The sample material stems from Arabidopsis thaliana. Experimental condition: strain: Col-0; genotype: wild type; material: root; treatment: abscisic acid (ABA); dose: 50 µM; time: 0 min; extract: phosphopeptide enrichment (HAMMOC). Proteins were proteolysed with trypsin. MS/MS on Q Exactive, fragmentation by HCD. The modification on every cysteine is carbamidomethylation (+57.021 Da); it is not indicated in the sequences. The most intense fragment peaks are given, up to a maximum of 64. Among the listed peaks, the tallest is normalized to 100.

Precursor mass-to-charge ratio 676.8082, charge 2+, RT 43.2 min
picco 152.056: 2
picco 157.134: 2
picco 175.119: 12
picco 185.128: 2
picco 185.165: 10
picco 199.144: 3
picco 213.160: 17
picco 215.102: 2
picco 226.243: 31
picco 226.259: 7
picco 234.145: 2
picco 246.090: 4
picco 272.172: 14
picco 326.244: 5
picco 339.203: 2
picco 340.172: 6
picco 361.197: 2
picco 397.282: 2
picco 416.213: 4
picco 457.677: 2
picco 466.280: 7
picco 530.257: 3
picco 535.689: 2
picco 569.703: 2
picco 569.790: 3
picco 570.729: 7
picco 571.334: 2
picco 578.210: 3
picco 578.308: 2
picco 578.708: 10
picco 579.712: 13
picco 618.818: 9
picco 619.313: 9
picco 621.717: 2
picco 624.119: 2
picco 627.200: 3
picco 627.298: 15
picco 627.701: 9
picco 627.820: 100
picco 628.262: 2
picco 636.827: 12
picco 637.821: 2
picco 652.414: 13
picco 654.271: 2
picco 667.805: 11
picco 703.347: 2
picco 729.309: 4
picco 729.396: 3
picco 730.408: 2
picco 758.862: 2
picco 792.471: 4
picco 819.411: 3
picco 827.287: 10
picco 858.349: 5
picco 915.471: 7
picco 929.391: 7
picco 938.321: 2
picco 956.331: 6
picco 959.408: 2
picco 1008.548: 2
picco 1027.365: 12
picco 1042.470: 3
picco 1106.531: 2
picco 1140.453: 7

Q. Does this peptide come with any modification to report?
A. Yes. Modification(s): phosphorylation on S10.

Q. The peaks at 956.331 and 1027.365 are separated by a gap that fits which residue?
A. It works out to 71.034, which fits alanine (A) (residue mass 71.037).

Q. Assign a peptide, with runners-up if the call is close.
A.
1. VLIAEGNCGS(ph)PR (0.99)

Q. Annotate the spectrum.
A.
157.13 → int IA-28
175.12 → y1
185.13 → int IA
185.17 → a2
213.16 → b2
272.17 → y2
326.24 → b3
397.28 → b4
570.73 → y10(2+)
627.82 → precursor-98(2+)
667.81 → precursor-18(2+)
729.31 → y7-98
827.29 → y7
858.35 → y8-98
929.39 → y9-98
938.32 → y8-18
956.33 → y8
1027.37 → y9
1042.47 → y10-98
1140.45 → y10

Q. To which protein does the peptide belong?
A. Glucose-6-phosphate isomerase 1, chloroplastic (PGI1, Q8H103), residues 586 to 597 (shared; other genes: 2).